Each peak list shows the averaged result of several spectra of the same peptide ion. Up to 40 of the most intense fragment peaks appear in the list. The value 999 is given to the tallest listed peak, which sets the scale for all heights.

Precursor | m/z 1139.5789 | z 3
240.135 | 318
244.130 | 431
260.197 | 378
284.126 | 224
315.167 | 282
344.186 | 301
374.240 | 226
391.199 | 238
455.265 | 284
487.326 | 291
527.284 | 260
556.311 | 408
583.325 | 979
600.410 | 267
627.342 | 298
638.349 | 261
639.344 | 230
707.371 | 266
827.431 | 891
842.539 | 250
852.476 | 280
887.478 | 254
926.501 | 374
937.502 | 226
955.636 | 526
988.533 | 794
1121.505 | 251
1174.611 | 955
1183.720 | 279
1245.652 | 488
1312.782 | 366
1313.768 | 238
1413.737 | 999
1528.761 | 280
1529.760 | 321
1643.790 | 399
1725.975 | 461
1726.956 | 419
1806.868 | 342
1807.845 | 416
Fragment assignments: 240.135 internal-PAA, 260.197 y2, 284.126 internal-DPA, 315.167 b3, 556.311 b5, 627.342 b6, 707.371 y12^2, 887.478 y7, 937.502 b9-H2O, 988.533 y8, 1174.611 y9, 1245.652 y10, 1413.737 y12, 1528.761 y13, 1529.760 y13 isotope, 1643.790 y14, 1806.868 y15, 1807.845 y15 isotope
What it could be:
- SVQQLANTIVN(deam)SLIQYDDPAAWTEQEQLLK: 80%
- SVQQLAN(deam)TIVNSLIQYDDPAAWTEQEQLLK: 10%
The peaks do not settle the modification site.

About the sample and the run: The biological source of the sample is Escherichia coli. MS/MS fragmentation: HCD.